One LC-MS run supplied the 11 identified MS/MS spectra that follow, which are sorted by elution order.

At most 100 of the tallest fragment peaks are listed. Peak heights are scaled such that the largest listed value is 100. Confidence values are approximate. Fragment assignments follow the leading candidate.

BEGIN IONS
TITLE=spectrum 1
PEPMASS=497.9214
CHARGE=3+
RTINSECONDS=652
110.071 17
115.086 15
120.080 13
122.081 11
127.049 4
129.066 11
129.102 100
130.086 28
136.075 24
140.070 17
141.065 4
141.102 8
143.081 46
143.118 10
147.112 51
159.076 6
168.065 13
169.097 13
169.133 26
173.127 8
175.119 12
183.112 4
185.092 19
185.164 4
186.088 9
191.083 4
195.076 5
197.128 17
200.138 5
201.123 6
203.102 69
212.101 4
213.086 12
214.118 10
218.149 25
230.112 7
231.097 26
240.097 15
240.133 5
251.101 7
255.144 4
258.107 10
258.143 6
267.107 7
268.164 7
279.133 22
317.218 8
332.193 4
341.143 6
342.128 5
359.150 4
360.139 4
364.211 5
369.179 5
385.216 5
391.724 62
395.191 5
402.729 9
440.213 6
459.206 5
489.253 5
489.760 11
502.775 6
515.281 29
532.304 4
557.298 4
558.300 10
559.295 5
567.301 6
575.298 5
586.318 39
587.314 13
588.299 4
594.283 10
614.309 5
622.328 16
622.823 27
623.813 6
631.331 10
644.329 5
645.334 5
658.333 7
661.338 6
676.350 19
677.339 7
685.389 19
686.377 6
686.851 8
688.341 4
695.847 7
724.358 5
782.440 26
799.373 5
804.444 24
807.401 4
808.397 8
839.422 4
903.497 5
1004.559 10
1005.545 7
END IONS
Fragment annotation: y1-H2O = 129.102, y1-NH3 = 130.086, y1 = 147.112, y2-H2O = 200.138, y2-NH3 = 201.123, a2 = 203.102, b2-H2O = 213.086, y2 = 218.149, b2 = 231.097, y3 = 317.218, b3-H2O = 341.143, b3-NH3 = 342.128, b3 = 359.150, TEE internal = 360.139, y7++ = 402.729, TEEV internal = 459.206, y9++ = 502.775, y5-H2O = 557.298, y10-H2O++ = 558.300, y10++ = 567.301, y5 = 575.298, y11-H2O++ = 622.328, y11-NH3++ = 622.823, y11++ = 631.331, y6-H2O = 658.333, y6 = 676.350, y12-H2O++ = 686.851, y12++ = 695.847, b7-NH3 = 799.373, y7 = 804.444, y8 = 903.497, y9 = 1004.559
Best match: TEQETVKTEEVAK
Certainty: secure, 99%
PTMs: none
Cleavages seen: 11 of 12
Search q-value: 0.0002

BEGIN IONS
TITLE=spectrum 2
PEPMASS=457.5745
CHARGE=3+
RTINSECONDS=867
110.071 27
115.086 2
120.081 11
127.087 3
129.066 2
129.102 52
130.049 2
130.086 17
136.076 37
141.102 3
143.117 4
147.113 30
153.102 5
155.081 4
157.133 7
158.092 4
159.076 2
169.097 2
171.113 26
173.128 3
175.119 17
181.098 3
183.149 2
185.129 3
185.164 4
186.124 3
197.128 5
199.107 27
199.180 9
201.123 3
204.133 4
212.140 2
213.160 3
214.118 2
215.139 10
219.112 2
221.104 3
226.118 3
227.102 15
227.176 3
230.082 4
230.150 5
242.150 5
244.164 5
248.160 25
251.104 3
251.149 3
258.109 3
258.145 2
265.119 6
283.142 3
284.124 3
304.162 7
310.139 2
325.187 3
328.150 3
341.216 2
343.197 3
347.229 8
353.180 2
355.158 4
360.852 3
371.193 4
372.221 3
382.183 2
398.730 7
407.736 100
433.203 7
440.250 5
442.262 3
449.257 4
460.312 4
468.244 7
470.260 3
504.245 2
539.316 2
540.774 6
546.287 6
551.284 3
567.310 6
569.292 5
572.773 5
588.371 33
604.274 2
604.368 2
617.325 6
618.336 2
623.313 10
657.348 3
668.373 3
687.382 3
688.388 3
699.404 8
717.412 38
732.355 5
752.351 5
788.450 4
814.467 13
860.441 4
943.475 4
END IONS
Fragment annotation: Imm-H = 110.071, y1-NH3 = 158.092, y1 = 175.119, a2 = 199.180, b2 = 227.176, y2 = 304.162, y9+++ = 382.183, y3 = 433.203, y8++ = 504.245, y9-CH4SO++ = 540.774, y4 = 546.287, y9++ = 572.773, y5 = 617.325, y6 = 732.355, y7 = 860.441
Best match: LLHM(ox)KDALEER
Certainty: probable, 90%
PTMs: oxidation on M4
Cleavages seen: 9 of 10
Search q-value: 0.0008
Further peaks fit a co-eluting peptide: TPEGALVTK [z=2] - y1 = 147.113, b2 = 199.107, y2 = 248.160, b3 = 328.150, y3 = 347.229, y4 = 460.312, b6 = 569.292, y6 = 588.371, y7 = 717.412, y8 = 814.467

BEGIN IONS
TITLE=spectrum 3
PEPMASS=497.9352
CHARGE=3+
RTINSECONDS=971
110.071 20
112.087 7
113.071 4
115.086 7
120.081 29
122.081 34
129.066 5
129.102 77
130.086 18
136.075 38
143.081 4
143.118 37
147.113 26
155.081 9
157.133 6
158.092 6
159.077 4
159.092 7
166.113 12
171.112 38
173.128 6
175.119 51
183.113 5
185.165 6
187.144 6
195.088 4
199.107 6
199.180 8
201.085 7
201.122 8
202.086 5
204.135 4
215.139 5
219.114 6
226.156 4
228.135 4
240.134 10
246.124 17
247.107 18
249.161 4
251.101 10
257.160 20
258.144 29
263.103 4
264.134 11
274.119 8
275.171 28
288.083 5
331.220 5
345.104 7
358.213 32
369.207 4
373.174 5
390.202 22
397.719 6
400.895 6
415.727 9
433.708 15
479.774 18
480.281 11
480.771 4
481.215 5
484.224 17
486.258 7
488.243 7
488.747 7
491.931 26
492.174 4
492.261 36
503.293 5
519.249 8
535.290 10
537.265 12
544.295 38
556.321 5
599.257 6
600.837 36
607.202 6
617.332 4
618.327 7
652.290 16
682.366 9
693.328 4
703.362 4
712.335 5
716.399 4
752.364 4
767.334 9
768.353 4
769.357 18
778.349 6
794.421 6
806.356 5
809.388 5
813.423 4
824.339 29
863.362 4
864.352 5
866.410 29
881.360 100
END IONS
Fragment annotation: Imm-R-NH3 = 112.087, Imm-Y = 136.075, y1-NH3 = 158.092, y2++ = 166.113, y1 = 175.119, a2 = 264.134, b2-H2O = 274.119, y2 = 331.220, y6++ = 358.213, y10+++ = 400.895, y7++ = 415.727, y8++ = 479.774, IEKD internal = 486.258, parent-H2O+++ = 491.931, parent-NH3+++ = 492.261, y9-H2O++ = 535.290, y9++ = 544.295, y4-NH3 = 556.321, y10++ = 600.837, y11++ = 682.366, y7-NH3 = 813.423
Best match: QYIEKDAALERR
Certainty: secure, 99%
PTMs: none
Cleavages seen: 8 of 11
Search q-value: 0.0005

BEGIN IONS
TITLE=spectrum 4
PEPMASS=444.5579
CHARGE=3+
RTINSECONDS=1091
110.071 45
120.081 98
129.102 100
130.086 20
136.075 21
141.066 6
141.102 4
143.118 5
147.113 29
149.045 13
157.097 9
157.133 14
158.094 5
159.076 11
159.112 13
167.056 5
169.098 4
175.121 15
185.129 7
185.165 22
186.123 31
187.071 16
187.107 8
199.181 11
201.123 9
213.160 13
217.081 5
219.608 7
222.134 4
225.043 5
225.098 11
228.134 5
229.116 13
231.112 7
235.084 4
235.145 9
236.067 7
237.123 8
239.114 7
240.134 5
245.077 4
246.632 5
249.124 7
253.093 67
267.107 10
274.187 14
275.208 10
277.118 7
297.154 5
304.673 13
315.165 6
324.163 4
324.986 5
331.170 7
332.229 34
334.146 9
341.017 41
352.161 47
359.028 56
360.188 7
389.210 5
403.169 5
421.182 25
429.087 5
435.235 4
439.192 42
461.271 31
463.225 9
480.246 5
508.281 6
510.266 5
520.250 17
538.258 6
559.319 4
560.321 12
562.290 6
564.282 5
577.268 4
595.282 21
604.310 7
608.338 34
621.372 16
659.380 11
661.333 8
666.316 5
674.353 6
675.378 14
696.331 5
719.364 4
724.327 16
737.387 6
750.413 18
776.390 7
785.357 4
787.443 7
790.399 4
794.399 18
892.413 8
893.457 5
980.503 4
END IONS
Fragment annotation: Imm-H = 110.071, Imm-F = 120.081, y1-H2O = 129.102, y1-NH3 = 130.086, y1 = 147.113, VG internal = 157.097, GE-CO internal = 159.076, VS-CO internal = 159.112, VS-H2O internal = 169.098, GK internal = 186.123, GE internal = 187.071, VS internal = 187.107, y4-H2O++ = 222.134, a2 = 225.098, b2-H2O = 235.084, EF-CO internal = 249.124, b2 = 253.093, y2 = 275.208, EF internal = 277.118, EGK-H2O internal = 297.154, y5++ = 304.673, EGK internal = 315.165, a3 = 324.163, y3 = 332.229, b3 = 352.161, y6-H2O++ = 360.188, b4-H2O = 421.182, b4 = 439.192, y4 = 461.271, a5 = 510.266, b5-H2O = 520.250, b5 = 538.258, b6-H2O = 577.268, b6 = 595.282, y5 = 608.338, a7 = 696.331, y6-H2O = 719.364, b7 = 724.327, y6 = 737.387, y7-H2O = 776.390, y7 = 794.399, y9 = 980.503
Best match: DHVSVGEFEGKK
Certainty: secure, 99%
PTMs: none
Cleavages seen: 10 of 11
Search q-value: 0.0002

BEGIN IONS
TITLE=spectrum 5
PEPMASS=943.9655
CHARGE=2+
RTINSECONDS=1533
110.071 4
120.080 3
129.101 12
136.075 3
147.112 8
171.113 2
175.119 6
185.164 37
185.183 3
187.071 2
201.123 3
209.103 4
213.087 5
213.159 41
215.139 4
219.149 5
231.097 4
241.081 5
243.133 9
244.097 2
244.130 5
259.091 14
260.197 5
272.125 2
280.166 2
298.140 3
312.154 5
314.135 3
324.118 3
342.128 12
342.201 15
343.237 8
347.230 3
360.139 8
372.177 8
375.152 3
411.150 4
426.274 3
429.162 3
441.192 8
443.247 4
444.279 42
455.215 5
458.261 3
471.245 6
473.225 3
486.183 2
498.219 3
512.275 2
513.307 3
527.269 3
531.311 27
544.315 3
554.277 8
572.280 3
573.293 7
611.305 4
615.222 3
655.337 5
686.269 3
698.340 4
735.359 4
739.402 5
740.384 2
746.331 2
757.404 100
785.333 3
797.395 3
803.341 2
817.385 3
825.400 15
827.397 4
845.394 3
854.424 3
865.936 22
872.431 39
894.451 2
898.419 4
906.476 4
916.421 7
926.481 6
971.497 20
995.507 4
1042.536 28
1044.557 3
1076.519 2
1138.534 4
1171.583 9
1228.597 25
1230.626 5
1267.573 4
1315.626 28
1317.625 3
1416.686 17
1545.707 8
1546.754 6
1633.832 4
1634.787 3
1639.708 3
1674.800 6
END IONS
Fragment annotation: y1-H2O = 129.101, y1 = 147.112, AV internal = 171.113, a2 = 185.164, GE internal = 187.071, SL internal = 201.123, DP internal = 213.087, b2 = 213.159, LE-CO internal = 215.139, ET internal = 231.097, EE-H2O internal = 241.081, LE internal = 243.133, EE internal = 259.091, y2 = 260.197, VDP internal = 312.154, PES internal = 314.135, DPE-H2O internal = 324.118, DPE internal = 342.128, b3 = 342.201, y3 = 347.230, EET internal = 360.139, LEE internal = 372.177, ETSG internal = 375.152, y4-H2O = 426.274, DPES internal = 429.162, VDPE internal = 441.192, a4 = 443.247, y4 = 444.279, b4 = 471.245, LEET internal = 473.225, PESPS internal = 498.219, y5-H2O = 513.307, y5 = 531.311, b5-H2O = 554.277, PESPSL internal = 611.305, b7-H2O = 698.340, y7-H2O = 739.402, y7-NH3 = 740.384, y7 = 757.404, a8 = 817.385, b8 = 845.394, y8-H2O = 854.424, y8 = 872.431, b9-H2O = 898.419, b9 = 916.421, y9 = 971.497, y10 = 1042.536, y11 = 1171.583, y12 = 1228.597, y13 = 1315.626, y14 = 1416.686, y15 = 1545.707
Best match: VLEETSGEAVDPESPSLK
Certainty: secure, 99%
PTMs: none
Cleavages seen: 15 of 17
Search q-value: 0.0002

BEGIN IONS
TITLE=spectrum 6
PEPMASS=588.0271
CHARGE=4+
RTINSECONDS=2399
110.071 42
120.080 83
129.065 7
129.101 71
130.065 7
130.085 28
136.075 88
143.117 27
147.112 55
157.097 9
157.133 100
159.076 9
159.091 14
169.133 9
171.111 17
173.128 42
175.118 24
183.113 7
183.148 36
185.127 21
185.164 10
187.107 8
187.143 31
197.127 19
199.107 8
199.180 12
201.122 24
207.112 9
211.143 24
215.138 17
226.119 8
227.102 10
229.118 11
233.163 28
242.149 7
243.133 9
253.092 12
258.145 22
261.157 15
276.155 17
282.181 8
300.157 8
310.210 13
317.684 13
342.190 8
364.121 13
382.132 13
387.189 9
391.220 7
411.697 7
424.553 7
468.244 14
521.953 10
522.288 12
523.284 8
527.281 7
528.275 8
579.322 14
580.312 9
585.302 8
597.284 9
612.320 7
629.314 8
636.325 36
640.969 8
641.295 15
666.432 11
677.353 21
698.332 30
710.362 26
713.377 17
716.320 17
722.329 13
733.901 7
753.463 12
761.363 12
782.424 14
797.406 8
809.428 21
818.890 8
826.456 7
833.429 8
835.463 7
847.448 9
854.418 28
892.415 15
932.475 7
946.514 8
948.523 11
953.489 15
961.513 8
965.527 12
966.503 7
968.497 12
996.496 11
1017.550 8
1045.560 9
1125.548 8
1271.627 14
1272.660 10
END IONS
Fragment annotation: Imm-H = 110.071, Imm-F = 120.080, y1-H2O = 129.101, y1-NH3 = 130.085, Imm-Y = 136.075, y1 = 147.112, a2 = 157.133, b2 = 185.127, y2-H2O = 258.145, y2 = 276.155, EDH internal = 382.132, y3-H2O = 387.189, y10+++ = 424.553, y8++ = 523.284, ELER internal = 528.275, y5-H2O = 629.314, y10++ = 636.325, y15+++ = 640.969, y17+++ = 722.329, y12++ = 761.363, y13++ = 818.890, y14++ = 892.415, y7 = 932.475, y8 = 1045.560, y10 = 1271.627
Best match: AIEDHFDSYPELERELEEK
Certainty: secure, 99%
PTMs: none
Cleavages seen: 10 of 18
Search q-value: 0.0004
Further peaks fit a co-eluting peptide: TLIHNMVVGVTEGYTK [z=3] - b2 = 215.138, y4 = 468.244, b5 = 579.322, y5 = 597.284, y6 = 698.332, b6 = 710.362, y7 = 797.406, b7 = 809.428, y8 = 854.418, y9 = 953.489, b9 = 965.527

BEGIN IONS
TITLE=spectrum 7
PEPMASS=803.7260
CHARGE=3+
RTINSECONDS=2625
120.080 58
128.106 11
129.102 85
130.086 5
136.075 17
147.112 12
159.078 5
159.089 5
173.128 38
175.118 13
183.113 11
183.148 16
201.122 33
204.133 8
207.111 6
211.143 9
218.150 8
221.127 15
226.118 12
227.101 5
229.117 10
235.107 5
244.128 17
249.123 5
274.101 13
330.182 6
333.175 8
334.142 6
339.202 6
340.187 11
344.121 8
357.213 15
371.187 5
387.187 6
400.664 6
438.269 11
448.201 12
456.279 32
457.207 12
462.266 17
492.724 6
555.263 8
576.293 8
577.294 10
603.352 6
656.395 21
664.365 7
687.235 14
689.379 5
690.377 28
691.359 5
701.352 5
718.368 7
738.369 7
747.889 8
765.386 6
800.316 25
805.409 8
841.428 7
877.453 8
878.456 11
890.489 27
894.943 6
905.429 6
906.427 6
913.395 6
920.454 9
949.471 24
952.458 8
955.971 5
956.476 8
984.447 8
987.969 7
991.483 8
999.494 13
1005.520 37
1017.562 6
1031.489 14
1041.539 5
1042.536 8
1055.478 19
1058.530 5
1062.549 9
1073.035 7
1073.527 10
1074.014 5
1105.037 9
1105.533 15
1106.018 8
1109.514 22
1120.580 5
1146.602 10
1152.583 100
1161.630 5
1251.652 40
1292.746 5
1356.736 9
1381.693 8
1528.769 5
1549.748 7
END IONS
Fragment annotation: Imm-F = 120.080, y1-H2O = 129.102, y1-NH3 = 130.086, y1 = 147.112, a2 = 173.128, b2-H2O = 183.113, b2 = 201.122, y2 = 204.133, SAD internal = 274.101, b3-H2O = 330.182, y3 = 333.175, y4 = 448.201, y5 = 576.293, y6 = 689.379, y8 = 877.453, y15++ = 894.943, y16-CH4SO++ = 920.454, y16++ = 952.458, y17-CH4SO++ = 955.971, y17-CH4SO++ iso1 = 956.476, y17++ = 987.969, y18-CH4SO++ = 999.494, y18++ = 1031.489, y10 = 1120.580, y12 = 1381.693, y13 = 1528.769
Best match: VTFSADM(ox)LFNFDKSTLKDEGK
Certainty: secure, 99%
PTMs: oxidation on M7
Cleavages seen: 15 of 20
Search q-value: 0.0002
Further peaks fit a co-eluting peptide: IDKVFDSLLDSSIR [z=2] - y1 = 175.118, b2 = 229.117, b3 = 357.213, b4 = 456.279, y4 = 462.266, y5 = 577.294, y6 = 690.377, b7 = 805.409, y8 = 890.489, y9 = 1005.520, b10 = 1146.602, y10 = 1152.583, y11 = 1251.652

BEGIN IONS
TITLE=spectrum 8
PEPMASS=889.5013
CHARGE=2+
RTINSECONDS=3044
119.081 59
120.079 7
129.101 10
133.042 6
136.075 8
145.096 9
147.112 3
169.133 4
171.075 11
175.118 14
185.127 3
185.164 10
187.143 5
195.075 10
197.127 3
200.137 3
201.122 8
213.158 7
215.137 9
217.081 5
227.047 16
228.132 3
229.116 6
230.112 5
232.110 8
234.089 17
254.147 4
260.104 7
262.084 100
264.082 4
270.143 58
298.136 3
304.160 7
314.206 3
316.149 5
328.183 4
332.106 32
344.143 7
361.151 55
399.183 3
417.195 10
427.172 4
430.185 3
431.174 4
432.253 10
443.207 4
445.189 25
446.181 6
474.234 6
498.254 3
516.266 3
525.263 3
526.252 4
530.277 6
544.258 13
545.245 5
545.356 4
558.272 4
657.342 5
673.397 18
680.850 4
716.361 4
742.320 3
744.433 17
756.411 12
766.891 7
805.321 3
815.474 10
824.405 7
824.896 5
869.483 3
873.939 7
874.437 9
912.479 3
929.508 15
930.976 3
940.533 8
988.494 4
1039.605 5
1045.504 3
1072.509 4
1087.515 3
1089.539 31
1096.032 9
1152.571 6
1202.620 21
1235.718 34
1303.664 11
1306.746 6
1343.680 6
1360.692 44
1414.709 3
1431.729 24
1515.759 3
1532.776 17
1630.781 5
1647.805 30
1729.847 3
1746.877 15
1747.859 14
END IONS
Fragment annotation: y1 = 175.118, a2 = 187.143, b2-H2O = 197.127, b2 = 215.137, b3-H2O = 254.147, b6-H2O = 525.263, y6 = 756.411, y7 = 869.483, y8 = 940.533, y9 = 1039.605, y11 = 1235.718, y12 = 1306.746
Best match: LTGAEAPVVALPAWLNR
Certainty: probable, 90%
PTMs: none
Cleavages seen: 8 of 16
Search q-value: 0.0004
Further peaks fit a co-eluting peptide: TC(cam)VITDDIVDTAGTLC(cam)NAAGALKER [z=3] - b2 = 262.084, y2 = 304.160, b3 = 361.151, y3 = 432.253, b4 = 474.234, y6 = 673.397, y7 = 744.433, y9 = 929.508, y10 = 1089.539, y11 = 1202.620, y12 = 1303.664, y13 = 1360.692, y14 = 1431.729, y15 = 1532.776, y16 = 1647.805, y17 = 1746.877

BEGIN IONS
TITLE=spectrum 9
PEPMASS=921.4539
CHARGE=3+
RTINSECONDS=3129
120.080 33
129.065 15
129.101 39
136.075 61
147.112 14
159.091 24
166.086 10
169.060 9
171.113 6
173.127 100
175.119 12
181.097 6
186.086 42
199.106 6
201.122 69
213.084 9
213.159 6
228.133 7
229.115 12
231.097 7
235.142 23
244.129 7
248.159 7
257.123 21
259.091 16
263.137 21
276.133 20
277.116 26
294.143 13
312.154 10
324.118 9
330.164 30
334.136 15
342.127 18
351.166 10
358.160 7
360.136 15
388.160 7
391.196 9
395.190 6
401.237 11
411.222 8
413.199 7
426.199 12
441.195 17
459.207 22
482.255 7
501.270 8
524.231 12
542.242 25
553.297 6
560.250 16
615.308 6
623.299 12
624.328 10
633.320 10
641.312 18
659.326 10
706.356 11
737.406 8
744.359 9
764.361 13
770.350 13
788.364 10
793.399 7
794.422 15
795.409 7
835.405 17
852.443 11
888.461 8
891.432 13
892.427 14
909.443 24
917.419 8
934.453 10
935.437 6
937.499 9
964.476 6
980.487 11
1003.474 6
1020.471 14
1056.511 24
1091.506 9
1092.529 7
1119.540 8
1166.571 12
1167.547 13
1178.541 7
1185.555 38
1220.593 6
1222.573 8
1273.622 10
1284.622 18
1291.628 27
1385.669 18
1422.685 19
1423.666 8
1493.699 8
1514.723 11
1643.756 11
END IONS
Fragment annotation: Imm-F = 120.080, y1-H2O = 129.101, Imm-Y = 136.075, y1 = 147.112, Imm-W = 159.091, a2 = 235.142, y2 = 248.159, b2 = 263.137, YLN internal = 391.196, y3 = 411.222, b3 = 426.199, y4 = 482.255, y5 = 553.297, y6 = 624.328, b10-NH3++ = 633.320, y7 = 737.406, y8-NH3 = 835.405, y8 = 852.443, y9 = 980.487, y10 = 1166.571, b20-H2O++ = 1167.547, y11-NH3 = 1220.593
Best match: VYYLNFKPEQDQAWQDLAAAYTK
Certainty: secure, 99%
PTMs: none
Cleavages seen: 12 of 22
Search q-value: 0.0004
Further peaks fit a co-eluting peptide: TVEETVEFDKLMAGQF [z=2] - y1 = 166.086, b2 = 201.122, y2 = 294.143, b3 = 330.164, y3 = 351.166, b4 = 459.207, b5 = 560.250, b7 = 788.364, y7 = 794.422, y8 = 909.443, y9 = 1056.511, y10 = 1185.555, y11 = 1284.622, b11 = 1291.628, y12 = 1385.669, y14 = 1643.756

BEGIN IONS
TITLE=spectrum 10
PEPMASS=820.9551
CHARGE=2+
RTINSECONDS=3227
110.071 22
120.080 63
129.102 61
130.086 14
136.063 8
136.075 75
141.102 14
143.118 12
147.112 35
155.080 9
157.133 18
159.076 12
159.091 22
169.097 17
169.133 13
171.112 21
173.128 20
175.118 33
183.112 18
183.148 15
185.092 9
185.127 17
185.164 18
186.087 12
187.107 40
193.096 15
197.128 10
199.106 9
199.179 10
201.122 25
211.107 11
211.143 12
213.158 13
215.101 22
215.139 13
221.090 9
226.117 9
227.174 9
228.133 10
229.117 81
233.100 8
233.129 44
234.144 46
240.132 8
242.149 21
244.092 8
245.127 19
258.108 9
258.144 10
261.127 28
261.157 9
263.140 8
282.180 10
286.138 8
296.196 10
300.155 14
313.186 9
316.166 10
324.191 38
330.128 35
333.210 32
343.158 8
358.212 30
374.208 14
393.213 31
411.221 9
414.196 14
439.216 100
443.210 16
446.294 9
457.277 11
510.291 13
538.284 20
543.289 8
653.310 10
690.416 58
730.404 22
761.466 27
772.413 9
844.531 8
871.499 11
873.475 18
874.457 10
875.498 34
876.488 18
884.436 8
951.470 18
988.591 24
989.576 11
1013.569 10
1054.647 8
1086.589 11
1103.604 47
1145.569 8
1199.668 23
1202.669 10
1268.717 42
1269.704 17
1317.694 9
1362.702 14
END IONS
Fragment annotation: Imm-F = 120.080, y1-H2O = 129.102, y1-NH3 = 130.086, y1 = 147.112, a2 = 183.112, b2-H2O = 193.096, b2 = 211.107, y2 = 234.144, a3 = 296.196, b3 = 324.191, y3 = 333.210, DLN internal = 343.158, PFI internal = 358.212, a4 = 411.221, b4 = 439.216, y4 = 446.294, PFIV internal = 457.277, y6 = 690.416, y7-NH3 = 730.404, b9 = 951.470, y11 = 1202.669, y12 = 1317.694
Best match: (pyro)-QVIDIDLNGPFIVSK
Certainty: probable, 90%
PTMs: cyclisation to pyroglutamate on the N-terminus
Cleavages seen: 8 of 14
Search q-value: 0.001

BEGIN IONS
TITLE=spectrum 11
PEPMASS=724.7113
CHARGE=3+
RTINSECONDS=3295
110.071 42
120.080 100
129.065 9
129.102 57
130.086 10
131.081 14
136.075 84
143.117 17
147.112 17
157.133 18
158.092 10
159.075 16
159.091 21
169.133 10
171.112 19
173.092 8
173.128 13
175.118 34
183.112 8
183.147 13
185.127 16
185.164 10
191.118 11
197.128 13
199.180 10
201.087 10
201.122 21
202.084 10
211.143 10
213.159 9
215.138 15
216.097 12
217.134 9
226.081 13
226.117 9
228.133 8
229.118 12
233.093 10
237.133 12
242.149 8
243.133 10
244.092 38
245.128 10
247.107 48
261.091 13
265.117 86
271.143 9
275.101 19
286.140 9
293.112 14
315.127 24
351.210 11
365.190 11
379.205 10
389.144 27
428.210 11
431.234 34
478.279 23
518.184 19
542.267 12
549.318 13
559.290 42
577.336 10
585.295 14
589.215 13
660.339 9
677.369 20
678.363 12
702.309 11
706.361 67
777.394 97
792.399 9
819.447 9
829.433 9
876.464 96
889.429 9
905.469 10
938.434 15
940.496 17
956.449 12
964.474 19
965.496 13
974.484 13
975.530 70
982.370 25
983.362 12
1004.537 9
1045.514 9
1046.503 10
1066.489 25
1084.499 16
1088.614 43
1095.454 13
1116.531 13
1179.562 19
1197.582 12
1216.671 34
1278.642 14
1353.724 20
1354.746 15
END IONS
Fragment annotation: Imm-H = 110.071, Imm-F = 120.080, Imm-Y = 136.075, VA-CO internal = 143.117, AL-CO internal = 157.133, y1-NH3 = 158.092, VA internal = 171.112, EA-CO internal = 173.092, y1 = 175.118, AL internal = 185.127, LV-CO internal = 185.164, EA internal = 201.087, LV internal = 213.159, NE-CO internal = 216.097, NE-H2O internal = 226.081, VH internal = 237.133, QI internal = 242.149, NE internal = 244.092, a2 = 265.117, b2-H2O = 275.101, b2 = 293.112, NEA internal = 315.127, VHQ internal = 365.190, HQI internal = 379.205, b3-H2O = 389.144, NEAL internal = 428.210, y4 = 431.234, b4-H2O = 518.184, y5-NH3 = 542.267, y5 = 559.290, y12++ = 677.369, b6-H2O = 702.309, y6 = 706.361, y7 = 777.394, y8 = 876.464, b8-H2O = 938.434, y17++ = 940.496, b8 = 956.449, y9 = 975.530, b9-H2O = 1066.489, b9 = 1084.499, y10 = 1088.614, b10-H2O = 1179.562, b10 = 1197.582, y11 = 1216.671, b11-H2O = 1278.642, y12 = 1353.724
Best match: EYNEALVHQIVVAFQANAR
Certainty: secure, 99%
PTMs: none
Cleavages seen: 11 of 18
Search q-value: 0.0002

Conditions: Recorded for this sample: organism: human gut metagenome; material: feces (ex vivo cultured gut microbiota). Proteins were digested with trypsin. Tandem mass spectra were obtained on Orbitrap Exploris 480 by means of HCD fragmentation.